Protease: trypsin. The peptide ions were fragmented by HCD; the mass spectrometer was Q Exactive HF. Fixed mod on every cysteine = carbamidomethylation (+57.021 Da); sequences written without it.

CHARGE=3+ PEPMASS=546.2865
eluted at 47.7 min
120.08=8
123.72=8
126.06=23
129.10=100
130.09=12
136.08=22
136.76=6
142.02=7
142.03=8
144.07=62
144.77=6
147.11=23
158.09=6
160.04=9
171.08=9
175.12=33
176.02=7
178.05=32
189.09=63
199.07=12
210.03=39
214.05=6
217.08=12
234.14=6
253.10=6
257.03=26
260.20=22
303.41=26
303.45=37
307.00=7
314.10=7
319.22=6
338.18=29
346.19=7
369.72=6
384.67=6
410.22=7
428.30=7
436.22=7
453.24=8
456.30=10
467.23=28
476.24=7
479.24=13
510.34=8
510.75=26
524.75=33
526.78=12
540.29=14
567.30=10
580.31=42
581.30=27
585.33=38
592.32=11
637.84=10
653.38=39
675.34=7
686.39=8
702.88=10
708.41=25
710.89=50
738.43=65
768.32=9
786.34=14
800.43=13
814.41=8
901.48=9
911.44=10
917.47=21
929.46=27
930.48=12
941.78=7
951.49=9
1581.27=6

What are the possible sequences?
DTDNRPSIGGNHLLK, almost certain, 99%

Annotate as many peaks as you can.
147.11  y1
260.20  y2
510.34  y4
738.43  y7
369.72  y7++
653.38  y12++
710.89  y13++
217.08  b2
786.34  b7
129.10  y1-H2O
130.09  y1-NH3
199.07  b2-H2O
314.10  b3-H2O
768.32  b7-H2O
384.67  b7-H2O++
189.09  a2
Probable co-eluting peptide: RISVETGGEKIEYR [z=3] - y1 175.12, y2 338.18, b4 456.30, y3 467.23, y4 580.31, b5 585.33, y5 708.41, b8 800.43, y8 951.49